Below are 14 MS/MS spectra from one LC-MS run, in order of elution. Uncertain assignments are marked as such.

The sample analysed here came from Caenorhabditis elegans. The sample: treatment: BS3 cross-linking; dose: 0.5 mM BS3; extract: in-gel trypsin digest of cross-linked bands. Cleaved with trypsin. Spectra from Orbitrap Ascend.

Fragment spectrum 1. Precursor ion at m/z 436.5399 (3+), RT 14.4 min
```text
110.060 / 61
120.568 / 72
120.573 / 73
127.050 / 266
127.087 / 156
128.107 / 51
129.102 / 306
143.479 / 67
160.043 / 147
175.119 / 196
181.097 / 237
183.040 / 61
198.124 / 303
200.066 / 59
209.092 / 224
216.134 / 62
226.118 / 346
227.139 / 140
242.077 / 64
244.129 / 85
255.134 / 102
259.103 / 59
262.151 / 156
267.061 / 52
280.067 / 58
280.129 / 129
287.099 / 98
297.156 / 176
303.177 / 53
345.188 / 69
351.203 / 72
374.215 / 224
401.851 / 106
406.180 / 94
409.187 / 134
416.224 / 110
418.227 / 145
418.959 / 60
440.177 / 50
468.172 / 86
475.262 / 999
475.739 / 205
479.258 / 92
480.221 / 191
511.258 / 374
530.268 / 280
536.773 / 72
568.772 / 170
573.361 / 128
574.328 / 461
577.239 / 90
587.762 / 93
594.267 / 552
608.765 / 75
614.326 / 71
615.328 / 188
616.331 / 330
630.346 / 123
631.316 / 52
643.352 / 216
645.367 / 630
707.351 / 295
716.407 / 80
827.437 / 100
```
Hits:
1. (+57.02)-NDADKINAM(+15.99)SR | probable
Assignments: 175.119 y1, 259.103 a2, 262.151 y2, 287.099 b2, 345.188 y3-CH4SO, 406.180 b7-NH3²⁺, 409.187 y3, 416.224 y4-CH4SO, 418.227 y7²⁺, 475.739 y8²⁺, 479.258 y9-CH4SO²⁺, 480.221 y4, 511.258 y9²⁺, 530.268 y5-CH4SO, 536.773 y10-CH4SO²⁺, 568.772 y10²⁺, 577.239 y5-NH3, 594.267 y5, 643.352 y6-CH4SO, 707.351 y6

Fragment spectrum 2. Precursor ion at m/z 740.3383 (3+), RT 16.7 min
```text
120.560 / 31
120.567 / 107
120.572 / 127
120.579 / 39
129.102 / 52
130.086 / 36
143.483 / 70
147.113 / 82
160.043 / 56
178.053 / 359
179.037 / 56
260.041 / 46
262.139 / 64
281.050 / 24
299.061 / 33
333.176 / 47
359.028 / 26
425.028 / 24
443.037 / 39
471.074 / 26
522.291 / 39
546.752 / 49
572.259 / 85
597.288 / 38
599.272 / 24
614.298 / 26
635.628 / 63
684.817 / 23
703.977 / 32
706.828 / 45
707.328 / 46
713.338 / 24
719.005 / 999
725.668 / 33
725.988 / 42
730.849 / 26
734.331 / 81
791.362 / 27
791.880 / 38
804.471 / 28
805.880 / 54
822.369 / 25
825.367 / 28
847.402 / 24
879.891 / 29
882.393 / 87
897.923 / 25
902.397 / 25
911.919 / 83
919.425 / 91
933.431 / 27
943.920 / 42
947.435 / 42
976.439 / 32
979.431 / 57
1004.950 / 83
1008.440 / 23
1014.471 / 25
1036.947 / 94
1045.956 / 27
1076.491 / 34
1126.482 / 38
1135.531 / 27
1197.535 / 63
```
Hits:
1. (+57.02)-AADDRNETGRPATPTM(+15.99)EADK | outside chance
2. AAD(+57.02)DRNETGRPATPTM(+15.99)EADK | outside chance
3. AADD(+57.02)RNETGRPATPTM(+15.99)EADK | outside chance
4. AADDRNE(+57.02)TGRPATPTM(+15.99)EADK | outside chance
The site of the modification is ambiguous.
Assignments, taking the likeliest candidate: 129.102 y1-H2O, 130.086 y1-NH3, 147.113 y1, 262.139 y2, 333.176 y3, 572.259 b10²⁺, 635.628 y17³⁺, 706.828 b13²⁺, 707.328 b13²⁺ 13C, 719.005 p-CH4SO³⁺, 734.331 p-H2O³⁺, 805.880 b15²⁺, 943.920 b17²⁺, 979.431 y9, 1036.947 b19²⁺, 1076.491 y10, 1126.482 b10-NH3

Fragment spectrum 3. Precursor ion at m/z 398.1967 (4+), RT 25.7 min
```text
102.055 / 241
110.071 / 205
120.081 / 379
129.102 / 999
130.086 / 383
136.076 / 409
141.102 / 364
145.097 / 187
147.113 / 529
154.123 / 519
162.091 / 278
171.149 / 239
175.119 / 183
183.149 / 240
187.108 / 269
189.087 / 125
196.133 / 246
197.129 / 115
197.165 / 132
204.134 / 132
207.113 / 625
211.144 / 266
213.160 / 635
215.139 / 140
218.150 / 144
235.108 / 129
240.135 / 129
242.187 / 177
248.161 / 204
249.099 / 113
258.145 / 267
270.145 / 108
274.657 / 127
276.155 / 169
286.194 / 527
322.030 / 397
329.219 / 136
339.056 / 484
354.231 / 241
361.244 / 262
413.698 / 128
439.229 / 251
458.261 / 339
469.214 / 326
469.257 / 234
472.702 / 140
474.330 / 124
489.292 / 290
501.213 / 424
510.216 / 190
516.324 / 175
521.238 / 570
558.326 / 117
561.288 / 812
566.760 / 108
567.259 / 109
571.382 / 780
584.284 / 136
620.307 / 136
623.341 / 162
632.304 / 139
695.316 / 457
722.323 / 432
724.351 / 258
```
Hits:
1. KLSELEH(+57.02)M(+15.99)C(+57.02)LEK | uncertain
2. KLSELE(+57.02)HM(+15.99)C(+57.02)LEK | outside chance
The site of the modification is ambiguous.
Assignments, taking the likeliest candidate: 102.055 imm(E), 110.071 imm(H), 129.102 y1-H2O, 130.086 y1-NH3, 147.113 y1, 242.187 b2, 258.145 y2-H2O, 276.155 y2, 329.219 b3, 439.229 b7-NH3²⁺, 458.261 b4, 501.213 y7-H2O²⁺, 510.216 y7²⁺, 566.760 y8²⁺, 567.259 y8²⁺ 13C, 632.304 y5-CH4SO

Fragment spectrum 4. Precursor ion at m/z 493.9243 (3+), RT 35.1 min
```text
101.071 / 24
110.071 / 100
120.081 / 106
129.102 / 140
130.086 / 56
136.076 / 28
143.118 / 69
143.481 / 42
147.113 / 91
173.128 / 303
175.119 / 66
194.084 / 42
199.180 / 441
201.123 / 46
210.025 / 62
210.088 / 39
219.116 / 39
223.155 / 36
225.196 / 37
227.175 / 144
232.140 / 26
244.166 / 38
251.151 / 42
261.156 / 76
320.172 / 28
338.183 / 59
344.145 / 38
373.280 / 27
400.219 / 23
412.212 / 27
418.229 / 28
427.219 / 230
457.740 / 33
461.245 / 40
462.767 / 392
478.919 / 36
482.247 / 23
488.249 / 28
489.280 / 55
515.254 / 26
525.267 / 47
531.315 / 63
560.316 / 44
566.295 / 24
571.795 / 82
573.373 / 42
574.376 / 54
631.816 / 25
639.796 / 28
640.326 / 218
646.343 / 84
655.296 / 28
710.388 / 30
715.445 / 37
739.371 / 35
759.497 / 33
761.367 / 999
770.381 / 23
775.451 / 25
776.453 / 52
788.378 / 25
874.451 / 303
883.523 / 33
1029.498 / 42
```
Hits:
1. SIHLDGFK(+57.02)SYQK | probable
Assignments: 101.071 imm(Q), 110.071 imm(H), 120.081 imm(F), 129.102 y1-H2O, 130.086 y1-NH3, 136.076 imm(Y), 147.113 y1, 173.128 a2, 201.123 b2, 320.172 b3-H2O, 338.183 b3, 427.219 y10³⁺, 457.740 y7²⁺, 488.249 p-NH3³⁺, 515.254 y8²⁺, 525.267 y4, 566.295 b5, 571.795 y9²⁺, 631.816 y10-NH3²⁺, 640.326 y10²⁺, 710.388 y5, 770.381 b7, 1029.498 y8

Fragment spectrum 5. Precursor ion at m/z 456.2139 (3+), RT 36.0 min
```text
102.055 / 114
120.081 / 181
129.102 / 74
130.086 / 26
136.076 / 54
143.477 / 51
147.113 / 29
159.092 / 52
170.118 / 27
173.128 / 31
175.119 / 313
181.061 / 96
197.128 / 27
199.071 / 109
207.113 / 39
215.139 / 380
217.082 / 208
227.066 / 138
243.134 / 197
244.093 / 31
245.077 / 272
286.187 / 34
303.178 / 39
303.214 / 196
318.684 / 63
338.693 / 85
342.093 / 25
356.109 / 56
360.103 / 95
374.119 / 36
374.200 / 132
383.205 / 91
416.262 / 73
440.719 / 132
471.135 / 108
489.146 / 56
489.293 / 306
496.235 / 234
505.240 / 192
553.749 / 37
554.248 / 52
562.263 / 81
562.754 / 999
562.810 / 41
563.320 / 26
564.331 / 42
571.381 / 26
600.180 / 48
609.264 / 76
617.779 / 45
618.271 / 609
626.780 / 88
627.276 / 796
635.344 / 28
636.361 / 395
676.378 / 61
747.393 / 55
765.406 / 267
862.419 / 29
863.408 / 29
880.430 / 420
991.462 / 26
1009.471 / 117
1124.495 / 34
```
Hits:
1. IEDQ(+0.98)DEFWKR | secure
Assignments: 102.055 imm(E), 120.081 imm(F), 159.092 imm(W), 175.119 y1, 215.139 a2, 217.082 internal-ED-CO, 227.066 internal-ED-H2O, 243.134 b2, 245.077 internal-ED, 286.187 y2-NH3, 303.214 y2, 318.684 y4²⁺, 356.109 internal-EDQ(+0.98)-H2O, 360.103 internal-DQ(+0.98)D, 374.119 internal-EDQ(+0.98), 374.200 y5-H2O²⁺, 383.205 y5²⁺, 440.719 y6²⁺, 489.146 internal-EDQ(+0.98)D, 489.293 y3, 496.235 y7-H2O²⁺, 505.240 y7²⁺, 553.749 y8-H2O²⁺, 562.754 y8²⁺, 618.271 y9-H2O²⁺, 627.276 y9²⁺, 636.361 y4, 747.393 y5-H2O, 765.406 y5, 862.419 y6-H2O, 863.408 y6-NH3, 880.430 y6, 991.462 y7-H2O, 1009.471 y7, 1124.495 y8

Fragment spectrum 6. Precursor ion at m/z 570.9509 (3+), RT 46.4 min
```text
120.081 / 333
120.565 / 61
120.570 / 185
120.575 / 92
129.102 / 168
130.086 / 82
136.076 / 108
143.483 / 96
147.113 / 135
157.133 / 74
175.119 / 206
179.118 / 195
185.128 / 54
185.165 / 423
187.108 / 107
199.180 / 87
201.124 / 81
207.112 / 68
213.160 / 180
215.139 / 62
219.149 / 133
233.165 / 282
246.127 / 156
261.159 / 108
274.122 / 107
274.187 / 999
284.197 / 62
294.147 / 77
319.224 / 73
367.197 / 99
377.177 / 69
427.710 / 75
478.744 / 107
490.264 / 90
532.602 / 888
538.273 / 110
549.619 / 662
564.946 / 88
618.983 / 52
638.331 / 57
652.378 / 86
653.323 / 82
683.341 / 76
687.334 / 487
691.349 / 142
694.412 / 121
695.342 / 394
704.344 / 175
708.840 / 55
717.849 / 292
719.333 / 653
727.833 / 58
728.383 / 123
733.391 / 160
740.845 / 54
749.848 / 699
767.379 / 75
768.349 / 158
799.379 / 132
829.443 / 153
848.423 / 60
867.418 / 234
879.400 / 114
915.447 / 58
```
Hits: no confident match

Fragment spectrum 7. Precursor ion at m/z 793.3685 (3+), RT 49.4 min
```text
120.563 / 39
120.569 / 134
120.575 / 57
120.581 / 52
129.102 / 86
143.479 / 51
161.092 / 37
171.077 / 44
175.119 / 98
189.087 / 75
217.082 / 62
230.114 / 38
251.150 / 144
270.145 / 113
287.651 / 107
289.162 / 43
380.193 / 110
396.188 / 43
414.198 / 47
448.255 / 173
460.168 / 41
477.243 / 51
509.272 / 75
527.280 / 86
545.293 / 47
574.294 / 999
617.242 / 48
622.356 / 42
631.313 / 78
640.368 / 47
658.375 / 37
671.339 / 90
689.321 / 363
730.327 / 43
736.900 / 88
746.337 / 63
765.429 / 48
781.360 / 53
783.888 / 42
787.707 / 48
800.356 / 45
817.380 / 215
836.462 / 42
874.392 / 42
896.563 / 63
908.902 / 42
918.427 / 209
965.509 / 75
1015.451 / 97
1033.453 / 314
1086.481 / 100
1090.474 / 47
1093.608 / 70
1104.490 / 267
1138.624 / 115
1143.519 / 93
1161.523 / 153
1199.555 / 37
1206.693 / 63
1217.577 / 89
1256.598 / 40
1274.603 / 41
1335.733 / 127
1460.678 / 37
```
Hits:
1. STVGSILD(+57.02)DSELADTQDPSTNR | outside chance
2. STVGSILDD(+57.02)SELADTQDPSTNR | outside chance
3. STVGSILDDSE(+57.02)LADTQDPSTNR | outside chance
The site of the modification is ambiguous.
Assignments, taking the likeliest candidate: 161.092 a2, 171.077 b2-H2O, 175.119 y1, 189.087 b2, 217.082 internal-SE, 230.114 internal-TQ, 270.145 b3-H2O, 287.651 y5²⁺, 289.162 y2, 414.198 b5-H2O, 460.168 internal-DTQD, 477.243 y4, 527.280 b6-H2O, 545.293 b6, 574.294 y5, 640.368 b7-H2O, 658.375 b7, 689.321 y6, 800.356 y7-NH3, 817.380 y7, 908.902 y16-NH3²⁺, 918.427 y8, 1015.451 y9-H2O, 1033.453 y9, 1086.481 y10-H2O, 1104.490 y10, 1143.519 b11-H2O, 1161.523 b11, 1199.555 y11-H2O, 1217.577 y11, 1256.598 b12-H2O, 1274.603 b12, 1460.678 b14

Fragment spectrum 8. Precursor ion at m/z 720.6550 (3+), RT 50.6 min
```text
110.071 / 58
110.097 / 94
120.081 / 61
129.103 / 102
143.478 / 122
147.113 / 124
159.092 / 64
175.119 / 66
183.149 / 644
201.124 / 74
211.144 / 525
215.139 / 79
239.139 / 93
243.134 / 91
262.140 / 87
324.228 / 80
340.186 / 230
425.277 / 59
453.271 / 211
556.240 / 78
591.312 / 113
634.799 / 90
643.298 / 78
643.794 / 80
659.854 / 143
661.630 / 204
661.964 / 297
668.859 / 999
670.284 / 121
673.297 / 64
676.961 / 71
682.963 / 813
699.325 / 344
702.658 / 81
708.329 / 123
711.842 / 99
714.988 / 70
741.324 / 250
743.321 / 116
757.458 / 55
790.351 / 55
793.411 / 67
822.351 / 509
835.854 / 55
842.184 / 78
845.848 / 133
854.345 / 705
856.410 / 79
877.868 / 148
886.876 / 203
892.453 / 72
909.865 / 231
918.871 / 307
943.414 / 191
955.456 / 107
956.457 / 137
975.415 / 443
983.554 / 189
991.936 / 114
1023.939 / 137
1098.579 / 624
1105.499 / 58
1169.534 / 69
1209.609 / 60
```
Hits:
1. LPIEPNEMDQTLANM(+15.99)FDK, carrying a potassium ion in place of a proton (+37.956 Da) at an undetermined site | probable
Assignments: 120.081 imm(F), 129.103 y1-H2O, 147.113 y1, 183.149 a2, 211.144 b2, 262.140 y2, 324.228 b3, 340.186 internal-PIE, 425.277 a4, 453.271 b4, 556.240 y4, 670.284 y5, 741.324 y6, 793.411 b7, 854.345 y14²⁺, 909.865 y15-H2O²⁺, 918.871 y15²⁺, 955.456 y8, 975.415 y16²⁺, 991.936 y17-CH4SO²⁺, 1023.939 y17²⁺

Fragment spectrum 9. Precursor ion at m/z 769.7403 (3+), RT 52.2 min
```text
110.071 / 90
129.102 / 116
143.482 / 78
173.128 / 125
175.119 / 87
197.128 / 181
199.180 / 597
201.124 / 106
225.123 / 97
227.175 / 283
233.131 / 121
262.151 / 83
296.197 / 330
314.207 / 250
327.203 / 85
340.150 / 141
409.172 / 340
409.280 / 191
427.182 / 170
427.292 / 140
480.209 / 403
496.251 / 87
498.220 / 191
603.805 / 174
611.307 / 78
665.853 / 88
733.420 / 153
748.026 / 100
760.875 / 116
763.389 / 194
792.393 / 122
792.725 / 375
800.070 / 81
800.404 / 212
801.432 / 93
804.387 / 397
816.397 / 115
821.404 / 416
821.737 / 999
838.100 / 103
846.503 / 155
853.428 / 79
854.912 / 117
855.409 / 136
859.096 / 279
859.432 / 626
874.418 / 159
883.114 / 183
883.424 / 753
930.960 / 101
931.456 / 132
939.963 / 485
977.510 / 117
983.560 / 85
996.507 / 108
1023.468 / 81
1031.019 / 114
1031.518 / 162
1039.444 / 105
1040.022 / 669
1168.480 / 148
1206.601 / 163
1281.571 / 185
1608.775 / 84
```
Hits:
1. KVHINGC(+57.02)H(+57.02)TLLSLALSM(+15.99)PSR | outside chance
2. KVH(+57.02)INGC(+57.02)HTLLSLALSM(+15.99)PSR | outside chance
The site of the modification is ambiguous.
Assignments, taking the likeliest candidate: 110.071 imm(H), 175.119 y1, 262.151 y2, 665.853 b11²⁺, 801.432 b14²⁺, 821.404 y14-NH3²⁺, 977.510 y9, 1031.518 y18-H2O²⁺

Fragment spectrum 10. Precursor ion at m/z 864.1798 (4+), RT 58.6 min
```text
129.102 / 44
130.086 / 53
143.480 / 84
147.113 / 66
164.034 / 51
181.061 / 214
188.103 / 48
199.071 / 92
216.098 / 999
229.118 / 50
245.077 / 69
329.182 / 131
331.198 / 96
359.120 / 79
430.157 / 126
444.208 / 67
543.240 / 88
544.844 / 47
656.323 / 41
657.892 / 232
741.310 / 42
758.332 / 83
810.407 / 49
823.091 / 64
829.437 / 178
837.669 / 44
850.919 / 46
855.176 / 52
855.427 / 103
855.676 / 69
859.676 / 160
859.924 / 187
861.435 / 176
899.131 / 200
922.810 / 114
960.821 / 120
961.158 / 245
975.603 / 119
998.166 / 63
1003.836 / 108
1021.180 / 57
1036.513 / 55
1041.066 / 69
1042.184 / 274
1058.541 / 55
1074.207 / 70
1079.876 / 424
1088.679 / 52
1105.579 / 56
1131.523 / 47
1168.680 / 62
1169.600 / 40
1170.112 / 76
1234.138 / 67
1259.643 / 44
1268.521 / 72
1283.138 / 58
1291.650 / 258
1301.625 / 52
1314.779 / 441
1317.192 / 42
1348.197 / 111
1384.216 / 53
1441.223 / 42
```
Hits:
1. SQLDENAIDEQESYRNM(+15.99)VPEIGK(+58.01)NLFLVK | outside chance
Assignments: 129.102 y1-H2O, 130.086 y1-NH3, 147.113 y1, 188.103 a2, 199.071 b2-NH3, 216.098 b2, 329.182 b3, 359.120 internal-DEN, 430.157 internal-DENA, 444.208 b4, 741.310 b7-NH3, 758.332 b7, 810.407 y27⁴⁺, 859.676 p-H2O⁴⁺, 859.924 p-NH3⁴⁺, 961.158 y24³⁺, 1170.112 y19²⁺, 1283.138 y21-H2O²⁺, 1441.223 y24²⁺

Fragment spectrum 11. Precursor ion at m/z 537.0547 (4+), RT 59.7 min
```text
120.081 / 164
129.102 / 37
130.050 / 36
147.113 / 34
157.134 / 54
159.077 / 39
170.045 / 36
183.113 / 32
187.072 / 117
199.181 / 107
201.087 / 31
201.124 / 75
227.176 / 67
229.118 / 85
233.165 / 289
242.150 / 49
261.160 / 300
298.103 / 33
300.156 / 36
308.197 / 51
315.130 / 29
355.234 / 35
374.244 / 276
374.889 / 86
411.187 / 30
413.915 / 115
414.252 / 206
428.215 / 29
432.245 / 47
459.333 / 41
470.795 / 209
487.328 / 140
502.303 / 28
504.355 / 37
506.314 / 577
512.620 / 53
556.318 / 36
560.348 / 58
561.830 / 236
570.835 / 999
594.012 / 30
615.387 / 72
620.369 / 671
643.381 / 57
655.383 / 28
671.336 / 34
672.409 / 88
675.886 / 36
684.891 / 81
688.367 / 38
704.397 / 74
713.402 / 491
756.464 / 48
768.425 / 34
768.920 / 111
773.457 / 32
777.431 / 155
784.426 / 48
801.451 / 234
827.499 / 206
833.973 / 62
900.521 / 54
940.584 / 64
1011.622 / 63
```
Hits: not identified

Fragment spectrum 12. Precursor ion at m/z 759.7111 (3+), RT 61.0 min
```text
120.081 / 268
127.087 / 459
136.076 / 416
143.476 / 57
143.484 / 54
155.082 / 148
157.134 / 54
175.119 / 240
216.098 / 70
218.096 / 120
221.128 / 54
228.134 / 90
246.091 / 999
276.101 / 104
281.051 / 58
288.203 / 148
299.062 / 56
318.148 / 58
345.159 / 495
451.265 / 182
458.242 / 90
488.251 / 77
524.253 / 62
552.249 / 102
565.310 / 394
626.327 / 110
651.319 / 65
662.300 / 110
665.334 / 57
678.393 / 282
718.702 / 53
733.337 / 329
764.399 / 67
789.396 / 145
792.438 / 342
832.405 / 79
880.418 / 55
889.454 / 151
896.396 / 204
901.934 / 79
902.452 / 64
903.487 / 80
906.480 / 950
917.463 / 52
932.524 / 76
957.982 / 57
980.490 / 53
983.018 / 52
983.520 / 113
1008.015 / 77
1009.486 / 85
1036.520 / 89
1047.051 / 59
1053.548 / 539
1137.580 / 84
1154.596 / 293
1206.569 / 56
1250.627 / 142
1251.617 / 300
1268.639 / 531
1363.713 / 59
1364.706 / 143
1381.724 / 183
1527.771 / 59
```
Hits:
1. (+43.01)-AMVIGM(+15.99)AYLNTFNNLNYLR | favoured
Assignments: 120.081 imm(F), 136.076 imm(Y), 175.119 y1, 216.098 internal-NT, 218.096 a2, 228.134 internal-LN, 246.091 b2, 276.101 internal-GM(+15.99)A, 288.203 y2, 318.148 internal-IGM(+15.99), 345.159 b3, 451.265 y3, 458.242 b4, 565.310 y4, 662.300 b6, 678.393 y5, 733.337 b7, 792.438 y6, 832.405 b8-CH4SO, 889.454 y7-NH3, 896.396 b8, 901.934 y15-NH3²⁺, 906.480 y7, 957.982 y16-H2O²⁺, 1008.015 y17-NH3²⁺, 1009.486 b9, 1036.520 y8-NH3, 1053.548 y8, 1137.580 y9-NH3, 1154.596 y9, 1206.569 b11-H2O, 1250.627 y10-H2O, 1251.617 y10-NH3, 1268.639 y10, 1363.713 y11-H2O, 1364.706 y11-NH3, 1381.724 y11, 1527.771 y12-NH3

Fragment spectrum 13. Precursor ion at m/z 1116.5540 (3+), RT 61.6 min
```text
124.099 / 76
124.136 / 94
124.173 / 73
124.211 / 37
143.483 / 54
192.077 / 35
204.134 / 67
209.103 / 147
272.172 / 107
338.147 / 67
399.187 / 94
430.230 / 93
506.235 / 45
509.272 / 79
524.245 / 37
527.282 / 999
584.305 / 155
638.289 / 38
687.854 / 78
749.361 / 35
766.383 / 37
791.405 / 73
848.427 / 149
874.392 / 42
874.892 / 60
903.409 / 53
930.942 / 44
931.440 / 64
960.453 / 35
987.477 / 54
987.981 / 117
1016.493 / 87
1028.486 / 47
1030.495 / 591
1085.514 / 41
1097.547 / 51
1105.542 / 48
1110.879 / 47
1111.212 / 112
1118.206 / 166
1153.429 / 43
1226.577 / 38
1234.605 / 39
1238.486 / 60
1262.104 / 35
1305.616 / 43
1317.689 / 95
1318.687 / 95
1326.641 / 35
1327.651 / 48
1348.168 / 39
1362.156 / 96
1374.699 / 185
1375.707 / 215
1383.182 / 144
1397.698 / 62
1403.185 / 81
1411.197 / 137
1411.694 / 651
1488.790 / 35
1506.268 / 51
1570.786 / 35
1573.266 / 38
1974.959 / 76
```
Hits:
1. AHESVNKDFGQIFNC(+57.02)LLPDAH(+57.02)ASLVPPEGK | outside chance
2. AHESVNKDFGQIFNC(+57.02)LLPD(+57.02)AHASLVPPEGK | outside chance
The site of the modification is ambiguous.
Assignments, taking the likeliest candidate: 204.134 y2, 209.103 b2, 338.147 b3, 430.230 y4, 506.235 b5-H2O, 509.272 y5-H2O, 524.245 b5, 527.282 y5, 638.289 b6, 687.854 y13²⁺, 749.361 b7-NH3, 766.383 b7, 874.392 b15²⁺, 874.892 b15²⁺ 13C, 930.942 b16²⁺, 931.440 b16²⁺ 13C, 987.477 b17²⁺, 987.981 b17²⁺ 13C, 1028.486 b9, 1110.879 p-NH3³⁺, 1111.212 p-NH3³⁺ 13C, 1326.641 b12, 1327.651 b12 13C, 1374.699 y13, 1375.707 y13 13C, 1411.197 b25²⁺

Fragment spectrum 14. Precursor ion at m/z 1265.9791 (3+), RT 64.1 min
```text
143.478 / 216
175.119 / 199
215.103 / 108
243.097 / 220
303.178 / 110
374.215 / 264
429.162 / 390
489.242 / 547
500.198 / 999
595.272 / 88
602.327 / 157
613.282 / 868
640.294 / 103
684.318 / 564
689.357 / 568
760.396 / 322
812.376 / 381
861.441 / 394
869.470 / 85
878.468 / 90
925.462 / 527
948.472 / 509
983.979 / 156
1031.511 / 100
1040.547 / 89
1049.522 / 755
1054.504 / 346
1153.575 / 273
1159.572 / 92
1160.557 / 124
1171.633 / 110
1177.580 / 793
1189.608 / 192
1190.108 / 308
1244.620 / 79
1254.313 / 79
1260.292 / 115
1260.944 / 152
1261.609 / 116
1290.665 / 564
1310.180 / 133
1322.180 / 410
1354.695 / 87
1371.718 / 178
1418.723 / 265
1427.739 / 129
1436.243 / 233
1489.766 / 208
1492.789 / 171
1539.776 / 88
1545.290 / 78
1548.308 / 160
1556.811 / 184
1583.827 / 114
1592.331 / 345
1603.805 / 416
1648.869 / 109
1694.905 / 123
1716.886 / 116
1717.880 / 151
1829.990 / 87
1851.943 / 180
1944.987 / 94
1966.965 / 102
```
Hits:
1. (+26.02)-SEADALAQLEVGEDVKGIDIINAQLQTSTASIDAQR | outside chance
Assignments: 175.119 y1, 215.103 a2, 243.097 b2, 303.178 y2, 374.215 y3, 429.162 b4, 489.242 y4, 500.198 b5, 595.272 b6-H2O, 602.327 y5, 613.282 b6, 684.318 b7, 689.357 y6, 760.396 y7, 812.376 b8, 861.441 y8, 925.462 b9, 948.472 y9, 983.979 b19²⁺, 1031.511 y10-H2O, 1049.522 y10, 1054.504 b10, 1153.575 b11, 1159.572 y11-H2O, 1160.557 y11-NH3, 1171.633 y22²⁺, 1177.580 y11, 1189.608 b23²⁺, 1190.108 b23²⁺ 13C, 1244.620 b24-H2O²⁺, 1290.665 y12, 1310.180 b25²⁺, 1322.180 y25²⁺, 1371.718 y26²⁺, 1418.723 y13, 1436.243 y27²⁺, 1489.766 y14, 1492.789 y28²⁺, 1545.290 b30-H2O²⁺, 1548.308 y29-NH3²⁺, 1556.811 y29²⁺, 1583.827 y30-NH3²⁺, 1592.331 y30²⁺, 1603.805 y15, 1648.869 y31²⁺, 1716.886 y16, 1717.880 y16 13C, 1851.943 b18, 1944.987 y18, 1966.965 b19